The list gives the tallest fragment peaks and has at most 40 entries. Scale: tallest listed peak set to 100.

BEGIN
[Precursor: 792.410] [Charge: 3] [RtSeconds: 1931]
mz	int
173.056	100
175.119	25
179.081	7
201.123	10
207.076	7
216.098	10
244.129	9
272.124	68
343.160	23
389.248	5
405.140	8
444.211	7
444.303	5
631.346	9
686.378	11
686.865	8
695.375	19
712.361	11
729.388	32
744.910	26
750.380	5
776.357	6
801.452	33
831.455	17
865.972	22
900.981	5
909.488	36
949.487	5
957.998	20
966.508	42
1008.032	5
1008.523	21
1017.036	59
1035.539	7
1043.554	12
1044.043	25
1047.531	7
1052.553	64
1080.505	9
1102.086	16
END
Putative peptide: [Carbamyl]-EVATNSELVQSGKSEISELRR - 0.99
Mods: carbamylation on the N-terminus
Formula: C97H167N31O38
Theoretical neutral mass: 2374.2088 Da
Intensity explained: 83%
Observed mass: 2374.208 Da
Residues whose order the peaks leave open: S11-E18, L19-R20
Peak annotations: 173.056 = b1; 175.119 = y1; 201.123 = internal-IS; 216.098 = internal-TN; 244.129 = a2; 272.124 = b2; 343.160 = b3; 444.211 = b4; 444.303 = y3; 631.346 = y11++; 686.865 = y12-NH3++; 695.375 = y12++; 744.910 = y13++; 801.452 = y14++; 865.972 = y15++; 900.981 = y16-NH3++; 909.488 = y16++; 957.998 = y17-NH3++; 966.508 = y17++; 1008.032 = y18-H2O++; 1008.523 = y18-NH3++; 1017.036 = y18++; 1043.554 = y19-H2O++; 1044.043 = y19-NH3++; 1052.553 = y19++; 1102.086 = y20++

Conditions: organism=Homo sapiens. Sample conditions: material: lung tissue; clinical group: lung squamous cell carcinoma tumor; method: label-free LC-MS/MS, Q Exactive, basic reversed-phase fractionation; fraction: bRPLC fraction 09. Cleaved with trypsin. The data were collected using HCD fragmentation.